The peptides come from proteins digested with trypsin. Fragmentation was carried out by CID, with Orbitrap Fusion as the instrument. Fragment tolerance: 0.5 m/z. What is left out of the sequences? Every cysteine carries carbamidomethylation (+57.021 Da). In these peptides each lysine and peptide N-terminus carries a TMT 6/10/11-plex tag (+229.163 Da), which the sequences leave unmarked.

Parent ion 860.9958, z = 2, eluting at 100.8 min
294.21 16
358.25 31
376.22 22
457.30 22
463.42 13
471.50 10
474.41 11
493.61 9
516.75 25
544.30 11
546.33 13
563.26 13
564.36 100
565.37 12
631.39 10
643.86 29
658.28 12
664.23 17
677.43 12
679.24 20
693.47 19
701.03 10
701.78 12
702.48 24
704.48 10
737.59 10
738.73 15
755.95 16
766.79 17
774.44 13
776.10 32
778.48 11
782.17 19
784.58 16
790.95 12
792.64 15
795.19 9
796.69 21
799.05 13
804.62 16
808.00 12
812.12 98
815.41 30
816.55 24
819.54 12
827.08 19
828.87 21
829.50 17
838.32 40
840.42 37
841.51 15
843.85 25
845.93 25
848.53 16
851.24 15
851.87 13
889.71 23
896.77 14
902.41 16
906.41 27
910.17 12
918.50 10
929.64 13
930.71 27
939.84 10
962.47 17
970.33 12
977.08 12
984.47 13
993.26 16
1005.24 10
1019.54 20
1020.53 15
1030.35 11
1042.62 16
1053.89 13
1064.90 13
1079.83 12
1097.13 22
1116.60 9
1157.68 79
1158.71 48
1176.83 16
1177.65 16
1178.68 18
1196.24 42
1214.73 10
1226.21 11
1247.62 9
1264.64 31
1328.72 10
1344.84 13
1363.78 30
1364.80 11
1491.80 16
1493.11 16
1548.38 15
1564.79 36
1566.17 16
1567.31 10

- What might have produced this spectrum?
  QVSSALNLDTSK (99%)

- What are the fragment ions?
  y1 +K (376.22), y2 +S (463.42), y3 +T (564.36), y4 +D (679.24), y5 +L (792.64), y6 +N (906.41), y7 +L (1019.54), y10 +SSA (1264.64), y11 +V (1363.78), b1 +Q (358.25), b2 +V (457.30), b3 +S (544.30), b4 +S (631.39), b5 +A (702.48), b6 +L (815.41), b7 +N (929.64), b8 +L (1042.62), b9 +D (1157.68), y5-H2O (774.44), b11-NH3 (1328.72), parent-H2O++ (851.87), y3 13C (565.37), y7 13C (1020.53), b9 13C (1158.71), y11 13C (1364.80)

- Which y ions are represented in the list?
  y1, y2, y3, y4, y5, y6, y7, y10 and y11.

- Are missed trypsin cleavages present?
  It has none.

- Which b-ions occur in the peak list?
  b1, b2, b3, b4, b5, b6, b7, b8 and b9.

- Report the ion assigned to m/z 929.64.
  The peak at m/z 929.64 is the ion b7, which here means the first 7 residues (QVSSALN), charge 1+.